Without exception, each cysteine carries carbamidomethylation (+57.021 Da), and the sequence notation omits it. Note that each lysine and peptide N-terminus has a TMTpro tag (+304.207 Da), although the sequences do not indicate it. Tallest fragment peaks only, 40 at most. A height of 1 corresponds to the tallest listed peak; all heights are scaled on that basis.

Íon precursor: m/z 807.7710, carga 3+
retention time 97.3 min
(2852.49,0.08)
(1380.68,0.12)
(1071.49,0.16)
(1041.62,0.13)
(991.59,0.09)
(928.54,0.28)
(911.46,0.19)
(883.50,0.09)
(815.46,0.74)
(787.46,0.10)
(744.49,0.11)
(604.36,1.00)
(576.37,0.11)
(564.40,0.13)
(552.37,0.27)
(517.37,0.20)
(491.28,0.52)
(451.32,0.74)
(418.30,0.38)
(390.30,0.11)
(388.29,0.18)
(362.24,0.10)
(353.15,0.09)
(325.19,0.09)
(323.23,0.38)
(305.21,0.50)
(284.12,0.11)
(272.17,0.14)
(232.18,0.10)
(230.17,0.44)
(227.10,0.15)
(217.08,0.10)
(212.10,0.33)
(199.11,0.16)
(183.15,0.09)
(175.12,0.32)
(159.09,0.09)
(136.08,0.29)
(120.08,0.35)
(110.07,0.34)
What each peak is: internal PE-CO 199.11, internal PN 212.10, internal DT 217.08, internal PE 227.10, internal PEG 284.12, tag ion 305.21, internal IPN 325.19, b1 362.24, y1 451.32, b2 491.28, y2 552.37, a3 576.37, b3 604.36, a5 787.46, b5 815.46, y5 911.46, b6 928.54, b7 1041.62, y10 1380.68
Ranking:
#1 GEIPNLLPEGSVDEDTK (firm)
From protein: Plasminogen activator inhibitor 2, macrophage (Serpinb2, P12388)
Measured neutral mass: 2420.291 Da
Order taken from the database: P4-N5, P8-V12, D13-D15

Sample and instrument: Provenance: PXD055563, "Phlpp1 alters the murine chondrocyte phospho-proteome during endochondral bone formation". Species sampled: Mus musculus. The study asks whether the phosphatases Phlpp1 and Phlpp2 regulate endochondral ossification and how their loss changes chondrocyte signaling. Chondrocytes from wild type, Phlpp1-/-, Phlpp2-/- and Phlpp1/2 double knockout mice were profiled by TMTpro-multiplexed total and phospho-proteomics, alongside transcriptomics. The sample: material: chondrocytes; extract: total protein (unenriched); fraction: 08. Protease: trypsin. MS used: Orbitrap Fusion Lumos.